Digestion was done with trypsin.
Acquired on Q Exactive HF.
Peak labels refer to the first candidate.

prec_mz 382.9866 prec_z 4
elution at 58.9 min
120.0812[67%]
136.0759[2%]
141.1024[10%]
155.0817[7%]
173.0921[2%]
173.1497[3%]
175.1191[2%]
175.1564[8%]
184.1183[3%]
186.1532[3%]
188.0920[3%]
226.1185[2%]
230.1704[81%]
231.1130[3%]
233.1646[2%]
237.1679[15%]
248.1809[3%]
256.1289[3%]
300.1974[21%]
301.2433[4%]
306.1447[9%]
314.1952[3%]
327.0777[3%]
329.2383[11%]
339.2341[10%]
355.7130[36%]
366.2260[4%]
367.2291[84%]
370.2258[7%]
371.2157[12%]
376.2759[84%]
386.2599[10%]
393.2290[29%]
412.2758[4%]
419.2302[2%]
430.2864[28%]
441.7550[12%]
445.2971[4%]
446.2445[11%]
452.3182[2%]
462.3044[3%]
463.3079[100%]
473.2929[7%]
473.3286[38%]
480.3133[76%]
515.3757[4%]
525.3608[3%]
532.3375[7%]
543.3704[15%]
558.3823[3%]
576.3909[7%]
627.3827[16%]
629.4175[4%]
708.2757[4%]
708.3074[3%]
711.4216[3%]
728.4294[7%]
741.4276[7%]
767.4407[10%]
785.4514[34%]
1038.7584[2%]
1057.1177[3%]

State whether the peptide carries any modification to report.
Yes; a TMT 6/10/11-plex tag on the N-terminus and a TMT 6/10/11-plex tag on K10.

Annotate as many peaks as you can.
376.2759,y1
463.3079,y2
576.3909,y3
367.2291,b1
184.1183,b1 2+
480.3133,b2
627.3827,b3
314.1952,b3 2+
728.4294,b4
785.4514,b5
393.2290,b5 2+
441.7550,b6 2+
445.2971,y2-H2O
558.3823,y3-H2O
629.4175,y4-H2O
462.3044,b2-H2O
355.7130,b4-H2O 2+
767.4407,b5-H2O
339.2341,a1
452.3182,a2
155.0817,int GP
226.1185,int GPA
256.1289,int TGP
306.1447,int FTG
419.2302,int LFTG
120.0812,imm F
230.1704,whole tag

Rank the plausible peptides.
[TMT6plex]-HLFTGPALSK[TMT6plex]
ID confidence: 99%
Close rivals: none close

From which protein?
Fumarylacetoacetase (Fah, P35505), residues 48 to 57.